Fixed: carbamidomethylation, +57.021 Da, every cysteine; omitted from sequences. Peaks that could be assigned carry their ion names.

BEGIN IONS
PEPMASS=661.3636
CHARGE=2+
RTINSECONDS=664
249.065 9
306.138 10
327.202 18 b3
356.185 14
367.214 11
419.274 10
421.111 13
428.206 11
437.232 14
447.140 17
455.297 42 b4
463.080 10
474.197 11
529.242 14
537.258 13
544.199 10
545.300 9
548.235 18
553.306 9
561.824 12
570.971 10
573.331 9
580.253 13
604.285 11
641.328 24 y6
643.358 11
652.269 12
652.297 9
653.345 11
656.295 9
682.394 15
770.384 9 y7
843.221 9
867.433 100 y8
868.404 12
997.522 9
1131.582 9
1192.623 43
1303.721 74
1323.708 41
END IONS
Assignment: KPTKPEPQPGSR - 0.90
Modified residues: none
Formula: C57H96N18O18
Source protein: Antiporter protein (CCNA_00408, A0A0H3C6S0)
Location: 211-222
Precursor neutral mass: 1320.713 Da

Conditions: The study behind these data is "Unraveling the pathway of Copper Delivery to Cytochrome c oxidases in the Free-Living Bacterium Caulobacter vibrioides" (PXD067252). organism=Caulobacter vibrioides NA1000. Conditions of this sample: strain: NA1000; material: whole cells. Proteolysis was carried out with trypsin. The spectra were recorded on timsTOF Pro.